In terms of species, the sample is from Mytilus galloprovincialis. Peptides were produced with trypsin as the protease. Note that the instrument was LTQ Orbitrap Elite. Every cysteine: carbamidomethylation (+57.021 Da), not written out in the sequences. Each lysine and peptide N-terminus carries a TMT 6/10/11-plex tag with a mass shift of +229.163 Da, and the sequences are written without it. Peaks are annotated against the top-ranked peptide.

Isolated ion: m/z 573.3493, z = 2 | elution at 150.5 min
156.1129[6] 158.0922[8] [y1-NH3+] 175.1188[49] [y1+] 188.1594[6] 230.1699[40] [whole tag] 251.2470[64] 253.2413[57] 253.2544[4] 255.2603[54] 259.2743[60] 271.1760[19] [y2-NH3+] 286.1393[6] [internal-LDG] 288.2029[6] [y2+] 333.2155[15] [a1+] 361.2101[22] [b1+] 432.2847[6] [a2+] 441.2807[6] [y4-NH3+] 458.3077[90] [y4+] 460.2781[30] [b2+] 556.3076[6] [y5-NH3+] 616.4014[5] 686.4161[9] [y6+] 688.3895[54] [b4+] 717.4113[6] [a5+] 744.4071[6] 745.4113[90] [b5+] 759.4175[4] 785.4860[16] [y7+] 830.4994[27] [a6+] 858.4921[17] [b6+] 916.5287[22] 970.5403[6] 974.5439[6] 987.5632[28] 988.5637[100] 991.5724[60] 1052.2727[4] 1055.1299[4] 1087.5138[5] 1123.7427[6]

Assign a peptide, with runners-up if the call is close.
MVLDGILR (confidence 99%)

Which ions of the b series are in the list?
b1, b2, b4, b5 and b6.

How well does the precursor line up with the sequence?
Compared with the calculated m/z (573.3493), the error amounts to -0.1 ppm.

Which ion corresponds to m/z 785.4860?
For m/z 785.4860, the assignment is y7+: the last 7 residues (VLDGILR), charge 1+.